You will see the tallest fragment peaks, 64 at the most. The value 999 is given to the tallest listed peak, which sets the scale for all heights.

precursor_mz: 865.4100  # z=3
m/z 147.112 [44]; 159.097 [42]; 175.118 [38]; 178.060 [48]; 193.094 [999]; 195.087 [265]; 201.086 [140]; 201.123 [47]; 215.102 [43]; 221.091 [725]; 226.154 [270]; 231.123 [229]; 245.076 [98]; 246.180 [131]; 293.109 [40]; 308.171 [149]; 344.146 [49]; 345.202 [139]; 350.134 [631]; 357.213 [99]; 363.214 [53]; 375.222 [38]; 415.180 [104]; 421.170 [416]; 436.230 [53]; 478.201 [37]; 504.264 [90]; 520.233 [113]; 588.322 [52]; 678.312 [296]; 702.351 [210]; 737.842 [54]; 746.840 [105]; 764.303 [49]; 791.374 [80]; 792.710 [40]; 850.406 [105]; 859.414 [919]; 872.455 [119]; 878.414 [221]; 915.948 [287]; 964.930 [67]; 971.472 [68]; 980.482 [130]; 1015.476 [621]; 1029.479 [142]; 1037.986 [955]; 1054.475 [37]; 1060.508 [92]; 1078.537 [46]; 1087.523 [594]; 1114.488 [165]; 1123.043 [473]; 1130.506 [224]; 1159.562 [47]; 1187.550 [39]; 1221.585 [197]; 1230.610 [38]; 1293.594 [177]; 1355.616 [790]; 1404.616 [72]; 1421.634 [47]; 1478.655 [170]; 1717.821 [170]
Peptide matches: {"GYEAVDEIPKHPQN(deam)HSTWEEVK": "99%"}
Modifications: deamidation on N14 | Monoisotopic mass: 2593.2085 Da | Explained intensity: 80% | Backbone bonds with an ion: 16 of 21 | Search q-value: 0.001 | Observed mass: 2593.208 Da | Residues the ladder does not order: G1-Y2, P9-K10, P12-Q13, S16-W18
Fragment ions: 147.112 [y_1], 193.094 [a_2], 201.086 [internal-EA], 215.102 [internal-VD], 221.091 [b_2], 226.154 [internal-PK], 245.076 [internal-DE], 246.180 [y_2], 293.109 [internal-YE], 344.146 [internal-VDE], 350.134 [b_3], 357.213 [y_3-H2O], 363.214 [internal-PKH], 375.222 [y_3], 415.180 [internal-EAVD], 421.170 [b_4], 478.201 [internal-HPQN(deam)], 504.264 [y_4], 520.233 [b_5], 588.322 [internal-PKHPQ], 678.312 [y_11++], 737.842 [y_12-H2O++], 746.840 [y_12++], 764.303 [b_7], 859.414 [y_14++], 878.414 [y_7], 915.948 [y_15++], 971.472 [y_16-H2O++], 980.482 [y_16++], 1015.476 [y_8], 1029.479 [y_17-NH3++], 1037.986 [y_17++], 1087.523 [y_18++], 1123.043 [y_19++], 1130.506 [y_9], 1221.585 [b_11-H2O], 1355.616 [y_11], 1717.821 [y_14]

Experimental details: Sample species: Arabidopsis thaliana. Digested with trypsin.